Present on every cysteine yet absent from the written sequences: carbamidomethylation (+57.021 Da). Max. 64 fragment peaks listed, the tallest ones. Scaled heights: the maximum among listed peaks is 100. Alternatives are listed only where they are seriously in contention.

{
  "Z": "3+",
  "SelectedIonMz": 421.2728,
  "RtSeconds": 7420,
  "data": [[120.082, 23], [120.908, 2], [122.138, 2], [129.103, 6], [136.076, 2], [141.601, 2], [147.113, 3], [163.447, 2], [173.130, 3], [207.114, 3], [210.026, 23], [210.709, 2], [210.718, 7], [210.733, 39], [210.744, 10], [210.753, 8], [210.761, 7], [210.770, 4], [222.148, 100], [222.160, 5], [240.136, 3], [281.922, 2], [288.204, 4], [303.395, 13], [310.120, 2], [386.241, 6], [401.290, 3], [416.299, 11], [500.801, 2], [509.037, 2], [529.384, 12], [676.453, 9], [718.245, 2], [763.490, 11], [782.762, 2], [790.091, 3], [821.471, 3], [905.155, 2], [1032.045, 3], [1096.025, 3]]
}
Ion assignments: [(147.113, "y1"), (416.299, "y3"), (529.384, "y4"), (676.453, "y5"), (763.490, "y6"), (386.241, "b4"), (129.103, "y1-H2O"), (120.082, "F immonium")]
Leading candidate: KGSLLSFLLRK
Estimated probability: 99%
Theoretical neutral mass: 1260.7918 Da
Precursor error: +3.8 ppm
Share of listed intensity explained: 23%
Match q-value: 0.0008
Precursor neutral mass: 1260.797 Da

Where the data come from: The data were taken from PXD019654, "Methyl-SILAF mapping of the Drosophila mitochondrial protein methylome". Taxonomy: Drosophila melanogaster. Digestion: trypsin. Dissociation method: HCD.